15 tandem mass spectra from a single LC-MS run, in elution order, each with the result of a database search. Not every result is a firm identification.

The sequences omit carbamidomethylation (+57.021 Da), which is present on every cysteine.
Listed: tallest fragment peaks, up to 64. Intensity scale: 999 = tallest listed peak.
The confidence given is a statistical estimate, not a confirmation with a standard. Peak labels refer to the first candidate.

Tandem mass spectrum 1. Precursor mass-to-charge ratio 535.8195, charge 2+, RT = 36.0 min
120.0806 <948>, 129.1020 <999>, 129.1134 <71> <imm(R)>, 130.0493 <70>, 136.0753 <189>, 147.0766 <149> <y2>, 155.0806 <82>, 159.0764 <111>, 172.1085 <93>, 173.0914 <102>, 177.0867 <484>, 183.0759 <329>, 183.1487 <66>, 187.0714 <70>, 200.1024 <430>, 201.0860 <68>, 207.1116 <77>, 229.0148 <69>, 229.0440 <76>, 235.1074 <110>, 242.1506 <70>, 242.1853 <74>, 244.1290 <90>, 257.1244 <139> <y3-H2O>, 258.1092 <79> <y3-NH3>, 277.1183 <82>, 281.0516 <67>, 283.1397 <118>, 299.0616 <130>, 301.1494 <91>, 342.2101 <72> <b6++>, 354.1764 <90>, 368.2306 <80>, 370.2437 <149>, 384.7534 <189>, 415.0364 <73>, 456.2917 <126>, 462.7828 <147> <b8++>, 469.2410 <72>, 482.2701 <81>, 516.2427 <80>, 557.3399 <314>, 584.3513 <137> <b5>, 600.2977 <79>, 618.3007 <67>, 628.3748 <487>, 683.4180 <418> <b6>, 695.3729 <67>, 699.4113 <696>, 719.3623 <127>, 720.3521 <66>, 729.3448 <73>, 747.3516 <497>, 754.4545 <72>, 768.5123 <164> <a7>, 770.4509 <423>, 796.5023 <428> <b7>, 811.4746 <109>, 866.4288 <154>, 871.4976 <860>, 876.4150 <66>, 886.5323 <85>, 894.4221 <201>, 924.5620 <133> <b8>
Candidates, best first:
* KRALDVIQAG (fairly confident)
Mods: none

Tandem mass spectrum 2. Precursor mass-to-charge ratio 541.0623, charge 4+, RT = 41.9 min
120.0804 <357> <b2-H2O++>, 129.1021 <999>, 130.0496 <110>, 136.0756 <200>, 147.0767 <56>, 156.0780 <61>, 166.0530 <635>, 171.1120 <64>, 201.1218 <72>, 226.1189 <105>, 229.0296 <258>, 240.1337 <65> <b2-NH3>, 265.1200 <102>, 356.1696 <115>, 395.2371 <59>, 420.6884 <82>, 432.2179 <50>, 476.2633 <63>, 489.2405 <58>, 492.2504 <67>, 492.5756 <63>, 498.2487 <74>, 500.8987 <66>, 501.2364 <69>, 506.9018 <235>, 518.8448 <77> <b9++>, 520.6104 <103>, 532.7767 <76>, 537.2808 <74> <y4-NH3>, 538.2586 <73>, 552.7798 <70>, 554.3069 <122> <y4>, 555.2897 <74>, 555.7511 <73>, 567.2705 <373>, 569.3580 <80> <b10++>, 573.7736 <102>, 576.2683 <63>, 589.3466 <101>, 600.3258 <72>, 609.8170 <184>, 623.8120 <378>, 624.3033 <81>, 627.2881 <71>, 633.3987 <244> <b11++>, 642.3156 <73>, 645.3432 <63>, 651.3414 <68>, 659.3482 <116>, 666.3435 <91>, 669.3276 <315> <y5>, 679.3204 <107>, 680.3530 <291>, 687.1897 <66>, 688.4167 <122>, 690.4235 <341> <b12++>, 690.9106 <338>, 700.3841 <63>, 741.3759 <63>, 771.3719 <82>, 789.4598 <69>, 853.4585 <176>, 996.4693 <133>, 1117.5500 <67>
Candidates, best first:
* KQGRRVVVITQNIDELHR (fairly confident)
Mods: none

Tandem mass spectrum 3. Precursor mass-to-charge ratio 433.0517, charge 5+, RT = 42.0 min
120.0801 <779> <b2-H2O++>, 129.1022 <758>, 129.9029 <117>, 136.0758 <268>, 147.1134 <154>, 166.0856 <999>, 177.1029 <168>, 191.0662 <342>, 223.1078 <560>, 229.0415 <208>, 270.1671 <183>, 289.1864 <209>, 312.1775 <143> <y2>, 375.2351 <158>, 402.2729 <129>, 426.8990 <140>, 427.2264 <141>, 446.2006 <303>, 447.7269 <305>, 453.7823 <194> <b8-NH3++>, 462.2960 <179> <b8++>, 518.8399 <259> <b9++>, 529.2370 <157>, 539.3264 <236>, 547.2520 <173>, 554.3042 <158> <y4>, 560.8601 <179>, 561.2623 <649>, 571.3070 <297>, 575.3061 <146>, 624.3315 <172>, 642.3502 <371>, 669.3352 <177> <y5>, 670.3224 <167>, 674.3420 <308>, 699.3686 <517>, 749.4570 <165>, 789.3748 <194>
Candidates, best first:
* KQGRRVVVITQNIDELHR (fairly confident)
Mods: none

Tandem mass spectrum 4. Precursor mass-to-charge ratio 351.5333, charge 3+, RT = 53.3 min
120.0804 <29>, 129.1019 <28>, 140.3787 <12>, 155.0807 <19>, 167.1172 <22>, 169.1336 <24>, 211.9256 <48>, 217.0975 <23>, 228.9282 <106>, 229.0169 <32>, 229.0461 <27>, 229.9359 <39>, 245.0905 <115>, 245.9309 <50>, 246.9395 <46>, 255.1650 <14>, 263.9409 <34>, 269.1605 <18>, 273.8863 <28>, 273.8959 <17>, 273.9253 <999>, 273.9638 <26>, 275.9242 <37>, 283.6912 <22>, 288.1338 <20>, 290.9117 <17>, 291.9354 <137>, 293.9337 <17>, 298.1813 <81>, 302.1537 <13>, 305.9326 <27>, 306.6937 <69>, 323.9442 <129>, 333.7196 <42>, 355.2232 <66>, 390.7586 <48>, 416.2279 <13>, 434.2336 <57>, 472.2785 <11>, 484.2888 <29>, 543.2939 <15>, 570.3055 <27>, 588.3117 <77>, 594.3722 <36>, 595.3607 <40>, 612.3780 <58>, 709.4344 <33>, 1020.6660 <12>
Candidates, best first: unknown

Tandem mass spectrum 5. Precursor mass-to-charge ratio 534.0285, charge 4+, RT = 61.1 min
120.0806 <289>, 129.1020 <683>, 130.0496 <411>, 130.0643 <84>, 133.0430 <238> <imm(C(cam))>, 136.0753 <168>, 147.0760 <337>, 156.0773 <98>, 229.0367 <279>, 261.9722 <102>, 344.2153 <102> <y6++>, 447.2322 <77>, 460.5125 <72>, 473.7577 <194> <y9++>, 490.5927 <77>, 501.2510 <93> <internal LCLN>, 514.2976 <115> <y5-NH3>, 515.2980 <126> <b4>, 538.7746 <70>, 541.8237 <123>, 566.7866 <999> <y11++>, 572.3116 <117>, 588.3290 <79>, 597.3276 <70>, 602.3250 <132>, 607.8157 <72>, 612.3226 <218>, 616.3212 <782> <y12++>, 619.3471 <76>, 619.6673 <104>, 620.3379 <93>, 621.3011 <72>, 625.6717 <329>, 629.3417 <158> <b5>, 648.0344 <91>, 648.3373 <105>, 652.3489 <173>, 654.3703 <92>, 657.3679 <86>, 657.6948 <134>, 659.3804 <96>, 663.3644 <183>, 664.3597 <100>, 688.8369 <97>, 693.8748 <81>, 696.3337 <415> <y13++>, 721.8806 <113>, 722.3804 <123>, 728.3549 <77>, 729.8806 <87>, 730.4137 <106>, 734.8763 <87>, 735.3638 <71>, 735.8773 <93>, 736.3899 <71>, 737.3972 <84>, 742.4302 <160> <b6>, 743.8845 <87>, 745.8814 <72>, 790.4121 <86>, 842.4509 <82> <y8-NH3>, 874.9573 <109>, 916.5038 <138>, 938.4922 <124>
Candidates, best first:
* KLCLNICVGESGDRLTRAA (fairly confident)
Mods: only the fixed ones

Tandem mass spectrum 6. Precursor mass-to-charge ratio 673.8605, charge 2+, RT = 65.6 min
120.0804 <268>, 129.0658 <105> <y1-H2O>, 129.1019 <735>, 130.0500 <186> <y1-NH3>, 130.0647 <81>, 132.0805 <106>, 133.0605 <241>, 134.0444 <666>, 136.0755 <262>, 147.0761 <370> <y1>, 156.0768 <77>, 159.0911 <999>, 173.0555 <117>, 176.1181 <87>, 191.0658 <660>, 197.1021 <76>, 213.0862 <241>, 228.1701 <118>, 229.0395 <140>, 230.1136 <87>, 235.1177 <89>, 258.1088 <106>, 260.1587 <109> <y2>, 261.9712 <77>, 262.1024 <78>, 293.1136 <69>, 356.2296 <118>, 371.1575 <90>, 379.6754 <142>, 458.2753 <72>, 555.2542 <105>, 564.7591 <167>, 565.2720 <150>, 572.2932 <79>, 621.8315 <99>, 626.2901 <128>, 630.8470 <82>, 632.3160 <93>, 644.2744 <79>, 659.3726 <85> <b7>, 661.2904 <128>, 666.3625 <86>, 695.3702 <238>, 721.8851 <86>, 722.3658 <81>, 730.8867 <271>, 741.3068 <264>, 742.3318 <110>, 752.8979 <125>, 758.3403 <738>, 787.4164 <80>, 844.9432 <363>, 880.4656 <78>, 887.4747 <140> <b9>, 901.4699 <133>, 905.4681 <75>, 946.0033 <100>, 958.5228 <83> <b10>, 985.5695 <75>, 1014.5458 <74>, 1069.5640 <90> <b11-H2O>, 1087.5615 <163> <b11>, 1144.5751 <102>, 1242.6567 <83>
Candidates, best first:
* KSATLASIDAELQ (fairly confident)
Mods: none

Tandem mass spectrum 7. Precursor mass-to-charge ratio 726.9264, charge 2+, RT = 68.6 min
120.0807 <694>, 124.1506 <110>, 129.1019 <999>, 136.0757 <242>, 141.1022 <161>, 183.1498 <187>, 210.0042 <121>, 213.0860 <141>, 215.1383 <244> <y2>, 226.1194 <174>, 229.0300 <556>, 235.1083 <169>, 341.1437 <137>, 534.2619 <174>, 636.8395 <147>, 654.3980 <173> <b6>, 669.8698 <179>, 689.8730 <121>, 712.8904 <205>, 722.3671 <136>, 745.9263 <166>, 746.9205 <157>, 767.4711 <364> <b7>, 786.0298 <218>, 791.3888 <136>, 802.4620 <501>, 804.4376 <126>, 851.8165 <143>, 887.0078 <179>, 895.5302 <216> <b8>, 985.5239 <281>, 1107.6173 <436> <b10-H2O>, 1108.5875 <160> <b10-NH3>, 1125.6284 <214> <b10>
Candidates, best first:
* KVQAQVIQETIVP (fairly confident)
Mods: none

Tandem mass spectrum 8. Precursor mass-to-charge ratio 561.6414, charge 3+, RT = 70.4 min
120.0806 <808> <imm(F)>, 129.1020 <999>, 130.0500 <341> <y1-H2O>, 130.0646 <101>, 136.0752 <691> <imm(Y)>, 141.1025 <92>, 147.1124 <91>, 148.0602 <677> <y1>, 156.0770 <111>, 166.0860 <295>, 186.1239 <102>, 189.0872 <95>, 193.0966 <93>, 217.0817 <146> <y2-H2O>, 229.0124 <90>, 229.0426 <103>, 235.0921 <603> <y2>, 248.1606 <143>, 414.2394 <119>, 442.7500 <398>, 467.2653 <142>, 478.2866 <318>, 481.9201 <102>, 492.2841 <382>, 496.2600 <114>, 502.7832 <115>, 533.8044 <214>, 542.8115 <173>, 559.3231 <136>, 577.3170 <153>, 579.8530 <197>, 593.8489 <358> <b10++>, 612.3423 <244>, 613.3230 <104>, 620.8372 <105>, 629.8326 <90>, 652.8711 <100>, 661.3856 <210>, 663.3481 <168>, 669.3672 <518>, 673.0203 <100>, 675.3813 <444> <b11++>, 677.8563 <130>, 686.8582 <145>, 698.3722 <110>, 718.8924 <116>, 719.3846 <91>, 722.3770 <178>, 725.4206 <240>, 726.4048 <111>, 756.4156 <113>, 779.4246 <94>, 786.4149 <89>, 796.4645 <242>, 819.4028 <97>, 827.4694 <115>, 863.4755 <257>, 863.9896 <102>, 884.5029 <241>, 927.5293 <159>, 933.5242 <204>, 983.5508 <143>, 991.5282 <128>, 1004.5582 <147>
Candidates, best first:
* KDIRKFLDGIYVSE (fairly confident)
Mods: none
Likely co-fragmented peptide: KDGRISVAGVTSSNVGYLAHAIHQVTK [z=5] - 147.1124: y1, 248.1606: y2, 612.3423: y5, 796.4645: y7, 827.4694: b8, 933.5242: y8, 1004.5582: y9

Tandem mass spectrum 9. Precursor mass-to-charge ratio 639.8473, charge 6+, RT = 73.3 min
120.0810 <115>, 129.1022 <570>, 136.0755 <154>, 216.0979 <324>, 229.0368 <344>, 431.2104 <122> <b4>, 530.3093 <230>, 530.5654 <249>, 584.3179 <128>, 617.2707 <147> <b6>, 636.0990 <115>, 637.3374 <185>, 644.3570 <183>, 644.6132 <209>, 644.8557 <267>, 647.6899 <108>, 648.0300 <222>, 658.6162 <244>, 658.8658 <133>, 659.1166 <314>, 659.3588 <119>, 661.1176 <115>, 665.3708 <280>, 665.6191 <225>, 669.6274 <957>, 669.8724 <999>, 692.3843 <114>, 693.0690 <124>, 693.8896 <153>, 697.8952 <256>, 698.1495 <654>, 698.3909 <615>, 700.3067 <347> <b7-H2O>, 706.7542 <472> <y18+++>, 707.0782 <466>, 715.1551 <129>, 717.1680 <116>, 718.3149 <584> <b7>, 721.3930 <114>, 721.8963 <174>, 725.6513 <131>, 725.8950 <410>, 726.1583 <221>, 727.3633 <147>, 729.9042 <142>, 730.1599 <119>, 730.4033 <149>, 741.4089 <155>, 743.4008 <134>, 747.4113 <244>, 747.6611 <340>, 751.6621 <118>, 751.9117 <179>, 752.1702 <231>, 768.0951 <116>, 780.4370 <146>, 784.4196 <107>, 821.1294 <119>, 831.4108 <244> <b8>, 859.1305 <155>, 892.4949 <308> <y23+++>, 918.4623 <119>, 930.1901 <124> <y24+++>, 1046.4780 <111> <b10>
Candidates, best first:
* KACADATLSQITNNIDPVGRIQMRTRRTLRGHLA (tentative)

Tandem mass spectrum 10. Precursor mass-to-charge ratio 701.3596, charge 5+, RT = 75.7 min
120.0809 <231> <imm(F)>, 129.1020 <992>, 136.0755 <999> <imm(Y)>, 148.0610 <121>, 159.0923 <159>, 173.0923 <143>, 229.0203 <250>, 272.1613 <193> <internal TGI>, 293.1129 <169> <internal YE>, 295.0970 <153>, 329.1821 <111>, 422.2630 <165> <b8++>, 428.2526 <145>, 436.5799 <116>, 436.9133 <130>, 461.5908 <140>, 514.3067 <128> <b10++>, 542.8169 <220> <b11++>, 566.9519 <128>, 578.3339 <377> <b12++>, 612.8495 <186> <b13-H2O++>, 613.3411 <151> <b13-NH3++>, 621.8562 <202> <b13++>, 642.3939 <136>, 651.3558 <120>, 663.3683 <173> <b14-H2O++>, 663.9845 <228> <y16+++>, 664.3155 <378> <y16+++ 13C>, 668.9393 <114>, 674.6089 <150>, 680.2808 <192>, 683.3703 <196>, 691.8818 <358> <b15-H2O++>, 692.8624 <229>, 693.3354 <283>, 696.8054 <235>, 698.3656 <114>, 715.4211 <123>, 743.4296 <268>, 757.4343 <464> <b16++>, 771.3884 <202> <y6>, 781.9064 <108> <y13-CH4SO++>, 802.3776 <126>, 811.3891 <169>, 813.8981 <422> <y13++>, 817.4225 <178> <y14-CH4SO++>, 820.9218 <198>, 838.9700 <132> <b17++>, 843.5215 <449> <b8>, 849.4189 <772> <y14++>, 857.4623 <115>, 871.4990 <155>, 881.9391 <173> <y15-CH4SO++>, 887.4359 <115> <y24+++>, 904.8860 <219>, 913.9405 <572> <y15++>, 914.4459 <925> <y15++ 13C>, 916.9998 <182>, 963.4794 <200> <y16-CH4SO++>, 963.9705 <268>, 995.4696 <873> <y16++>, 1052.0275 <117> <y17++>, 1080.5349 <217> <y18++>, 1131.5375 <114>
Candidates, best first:
* KGLFRAAVPSGASTGIYEALELRDNDKTRYM[Oxidation]G (fairly confident)
Mods: oxidation on M31

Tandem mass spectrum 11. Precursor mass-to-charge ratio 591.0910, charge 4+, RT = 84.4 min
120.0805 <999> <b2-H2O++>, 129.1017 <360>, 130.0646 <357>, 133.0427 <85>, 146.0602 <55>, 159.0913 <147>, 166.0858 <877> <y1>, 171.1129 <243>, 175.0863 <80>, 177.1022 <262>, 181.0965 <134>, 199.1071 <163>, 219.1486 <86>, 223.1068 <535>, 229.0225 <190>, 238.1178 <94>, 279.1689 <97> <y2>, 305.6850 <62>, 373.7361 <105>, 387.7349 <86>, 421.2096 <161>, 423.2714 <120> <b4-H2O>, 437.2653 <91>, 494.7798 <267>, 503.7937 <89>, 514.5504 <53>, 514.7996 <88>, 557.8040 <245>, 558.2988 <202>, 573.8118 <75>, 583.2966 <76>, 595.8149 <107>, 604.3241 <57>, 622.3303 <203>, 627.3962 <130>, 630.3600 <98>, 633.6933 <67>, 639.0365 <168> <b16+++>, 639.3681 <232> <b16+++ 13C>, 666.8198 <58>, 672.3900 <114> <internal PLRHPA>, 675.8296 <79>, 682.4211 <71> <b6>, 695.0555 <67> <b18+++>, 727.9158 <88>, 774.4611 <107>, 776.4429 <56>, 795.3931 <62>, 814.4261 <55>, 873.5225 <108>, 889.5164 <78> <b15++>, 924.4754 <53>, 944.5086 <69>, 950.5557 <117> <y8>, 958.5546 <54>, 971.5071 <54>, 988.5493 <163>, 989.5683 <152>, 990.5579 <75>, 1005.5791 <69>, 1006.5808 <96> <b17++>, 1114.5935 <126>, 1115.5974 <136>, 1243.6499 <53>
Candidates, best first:
* KQLAQIKEMVELPLRHPALF (fairly confident)
Mods: none

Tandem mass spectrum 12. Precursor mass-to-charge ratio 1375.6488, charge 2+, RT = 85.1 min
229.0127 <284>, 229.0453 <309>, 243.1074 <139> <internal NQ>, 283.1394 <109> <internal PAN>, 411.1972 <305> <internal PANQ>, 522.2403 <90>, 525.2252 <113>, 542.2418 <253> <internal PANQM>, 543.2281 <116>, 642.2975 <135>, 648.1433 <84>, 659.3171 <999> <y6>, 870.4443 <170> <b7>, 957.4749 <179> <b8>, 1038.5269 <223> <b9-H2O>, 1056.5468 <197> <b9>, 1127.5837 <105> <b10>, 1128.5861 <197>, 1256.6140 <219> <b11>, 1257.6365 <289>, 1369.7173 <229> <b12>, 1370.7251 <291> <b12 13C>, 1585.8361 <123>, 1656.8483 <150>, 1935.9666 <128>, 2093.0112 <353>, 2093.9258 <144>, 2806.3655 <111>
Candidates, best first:
* KAYHEQLSVAEITNACFEPANQMV (fairly confident)
Mods: only the fixed ones

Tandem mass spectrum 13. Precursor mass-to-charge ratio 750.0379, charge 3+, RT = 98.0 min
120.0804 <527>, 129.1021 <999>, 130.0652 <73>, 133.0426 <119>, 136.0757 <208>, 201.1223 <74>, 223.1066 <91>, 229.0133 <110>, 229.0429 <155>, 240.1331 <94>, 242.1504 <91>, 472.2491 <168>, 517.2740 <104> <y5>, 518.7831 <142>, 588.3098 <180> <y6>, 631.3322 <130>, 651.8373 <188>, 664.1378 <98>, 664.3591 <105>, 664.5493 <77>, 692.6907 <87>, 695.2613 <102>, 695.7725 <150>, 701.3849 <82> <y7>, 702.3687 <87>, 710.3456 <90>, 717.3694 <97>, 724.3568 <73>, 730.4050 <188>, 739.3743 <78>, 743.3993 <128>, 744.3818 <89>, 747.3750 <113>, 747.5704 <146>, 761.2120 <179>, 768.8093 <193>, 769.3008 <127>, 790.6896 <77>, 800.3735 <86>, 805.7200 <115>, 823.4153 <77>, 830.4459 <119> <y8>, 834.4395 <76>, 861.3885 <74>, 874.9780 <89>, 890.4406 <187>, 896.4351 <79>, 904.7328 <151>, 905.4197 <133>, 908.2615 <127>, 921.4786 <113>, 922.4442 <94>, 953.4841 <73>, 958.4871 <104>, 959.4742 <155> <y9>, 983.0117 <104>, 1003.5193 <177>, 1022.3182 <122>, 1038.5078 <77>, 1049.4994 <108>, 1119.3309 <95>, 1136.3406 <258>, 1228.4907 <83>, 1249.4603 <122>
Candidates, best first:
* KSMEAEMIQLQEELAAAERA (fairly confident)
Mods: none

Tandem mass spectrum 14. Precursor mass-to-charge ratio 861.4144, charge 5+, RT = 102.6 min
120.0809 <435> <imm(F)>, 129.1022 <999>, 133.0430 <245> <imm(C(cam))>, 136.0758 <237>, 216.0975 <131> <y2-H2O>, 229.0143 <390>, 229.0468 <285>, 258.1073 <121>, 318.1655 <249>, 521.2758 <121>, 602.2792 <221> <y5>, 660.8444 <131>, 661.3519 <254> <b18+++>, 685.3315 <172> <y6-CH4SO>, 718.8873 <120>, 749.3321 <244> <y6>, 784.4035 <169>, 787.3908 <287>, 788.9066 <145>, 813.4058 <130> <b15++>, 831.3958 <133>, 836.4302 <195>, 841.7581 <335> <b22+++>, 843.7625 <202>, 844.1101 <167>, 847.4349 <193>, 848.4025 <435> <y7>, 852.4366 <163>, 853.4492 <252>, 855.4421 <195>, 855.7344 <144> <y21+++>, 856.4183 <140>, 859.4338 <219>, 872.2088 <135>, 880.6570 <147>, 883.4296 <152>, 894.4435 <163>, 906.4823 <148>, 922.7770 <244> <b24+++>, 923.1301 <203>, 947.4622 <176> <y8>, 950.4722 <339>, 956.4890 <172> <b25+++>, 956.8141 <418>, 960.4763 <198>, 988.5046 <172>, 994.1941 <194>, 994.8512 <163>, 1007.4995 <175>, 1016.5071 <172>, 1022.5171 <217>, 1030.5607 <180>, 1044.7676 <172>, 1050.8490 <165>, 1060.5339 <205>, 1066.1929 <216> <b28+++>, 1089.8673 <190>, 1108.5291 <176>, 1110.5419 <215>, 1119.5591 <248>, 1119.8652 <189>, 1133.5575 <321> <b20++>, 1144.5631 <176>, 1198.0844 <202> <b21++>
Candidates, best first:
* KLFIGGLSFETTDESLRSHFEQWGTLTDCVVM[Oxidation]RDPNT (fairly confident)
Mods: oxidation on M32

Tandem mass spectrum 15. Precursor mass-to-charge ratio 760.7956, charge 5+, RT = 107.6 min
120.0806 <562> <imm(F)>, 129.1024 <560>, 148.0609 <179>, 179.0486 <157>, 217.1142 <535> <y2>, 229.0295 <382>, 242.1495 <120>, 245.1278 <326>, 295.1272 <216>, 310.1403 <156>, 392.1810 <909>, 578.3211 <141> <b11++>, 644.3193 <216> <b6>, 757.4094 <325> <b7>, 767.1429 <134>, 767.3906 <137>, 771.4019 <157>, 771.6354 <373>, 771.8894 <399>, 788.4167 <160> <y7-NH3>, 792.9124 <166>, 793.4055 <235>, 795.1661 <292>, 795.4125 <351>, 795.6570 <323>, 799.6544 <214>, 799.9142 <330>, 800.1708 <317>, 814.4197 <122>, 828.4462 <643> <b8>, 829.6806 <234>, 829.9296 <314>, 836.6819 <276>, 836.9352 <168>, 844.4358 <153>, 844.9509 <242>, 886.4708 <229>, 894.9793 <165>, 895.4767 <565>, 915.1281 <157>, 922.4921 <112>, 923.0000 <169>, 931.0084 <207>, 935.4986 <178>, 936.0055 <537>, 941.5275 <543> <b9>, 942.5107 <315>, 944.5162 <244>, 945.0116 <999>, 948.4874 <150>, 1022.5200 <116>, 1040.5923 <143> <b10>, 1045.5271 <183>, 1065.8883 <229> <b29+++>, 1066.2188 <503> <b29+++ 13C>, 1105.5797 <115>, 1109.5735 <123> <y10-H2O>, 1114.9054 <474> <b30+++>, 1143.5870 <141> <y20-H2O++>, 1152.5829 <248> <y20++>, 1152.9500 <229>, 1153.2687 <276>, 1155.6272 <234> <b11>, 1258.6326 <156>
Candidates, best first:
* KSLADELALVDVLEDKLKGEMM[Oxidation]DLQHGSLFLQTP (tentative)
* KSLADELALVDVLEDKLKGEM[Oxidation]MDLQHGSLFLQTP (tentative)
Positional isomers that this scan does not fully resolve.

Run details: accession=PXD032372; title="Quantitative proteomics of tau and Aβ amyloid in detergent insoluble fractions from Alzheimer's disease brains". Origin (species): Homo sapiens. Sample conditions: material: frontal cortex; clinical group: Alzheimer's disease. Proteolysis: Lys-N. Data were collected with HCD fragmentation on Orbitrap Eclipse.